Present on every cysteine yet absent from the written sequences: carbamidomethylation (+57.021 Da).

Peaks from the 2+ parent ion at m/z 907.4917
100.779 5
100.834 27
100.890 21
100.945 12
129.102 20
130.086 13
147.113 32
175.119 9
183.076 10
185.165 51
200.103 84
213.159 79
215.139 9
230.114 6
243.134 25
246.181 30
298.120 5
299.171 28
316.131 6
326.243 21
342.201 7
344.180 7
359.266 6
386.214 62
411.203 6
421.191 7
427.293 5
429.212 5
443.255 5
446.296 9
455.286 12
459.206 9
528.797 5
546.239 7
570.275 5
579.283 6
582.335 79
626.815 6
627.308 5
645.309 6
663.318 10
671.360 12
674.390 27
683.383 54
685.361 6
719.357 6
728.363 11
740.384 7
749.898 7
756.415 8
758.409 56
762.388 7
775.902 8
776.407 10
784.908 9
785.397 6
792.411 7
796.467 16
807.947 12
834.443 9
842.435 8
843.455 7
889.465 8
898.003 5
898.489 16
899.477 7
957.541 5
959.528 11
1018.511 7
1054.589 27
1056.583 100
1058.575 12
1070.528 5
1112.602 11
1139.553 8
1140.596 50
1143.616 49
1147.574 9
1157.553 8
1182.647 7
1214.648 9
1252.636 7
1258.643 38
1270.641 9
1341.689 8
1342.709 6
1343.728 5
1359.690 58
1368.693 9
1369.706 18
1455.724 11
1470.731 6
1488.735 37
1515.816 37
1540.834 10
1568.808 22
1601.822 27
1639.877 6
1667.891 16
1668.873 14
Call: IVLETDSPYLTPVPNR, very high, 99%
Theoretical neutral mass: 1812.9622 Da
Error: +3.7 ppm
Cleavages seen: 12 of 15
Measured neutral mass: 1812.969 Da
Order not fixed by the main ion series: I1-V2, P12-V13, P14-N15
Matched peaks:
1056.583	y9
582.335	y5
213.159	b2
386.214	y3
1359.690	y12
683.383	y6
185.165	a2
1143.616	y10
1258.643	y11
1488.735	y13
1601.822	y14
243.134	int(LE)
326.243	b3
898.489	precursor-18^2+
796.467	y7
455.286	b4
671.360	b6
959.528	y8
175.119	y1
459.206	int(LETD)
215.139	int(LT)
842.435	y15-17^2+
1341.689	y12-18
792.411	y14-18^2+
1018.511	b9
342.201	int(VLE)
344.180	int(LET)
740.384	b7-18
1470.731	y13-18
528.797	y9^2+
427.293	a4
Probably mixed in: AQVPGFRPGMVPMSLVK (2+, m/z 907.49): y1 147.113, b2 200.103, y2 246.181, b3 299.171, y3 359.266, y4 446.296, y6 674.390, b7 756.415, y10 1058.575, b11 1140.596, b13 1368.693, b14 1455.724, y14 1515.816, b15 1568.808

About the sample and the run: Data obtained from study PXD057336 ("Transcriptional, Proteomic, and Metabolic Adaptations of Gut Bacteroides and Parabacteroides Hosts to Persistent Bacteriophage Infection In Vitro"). Cleavage enzyme: trypsin. Spectra were recorded on Orbitrap Exploris 480 using HCD fragmentation.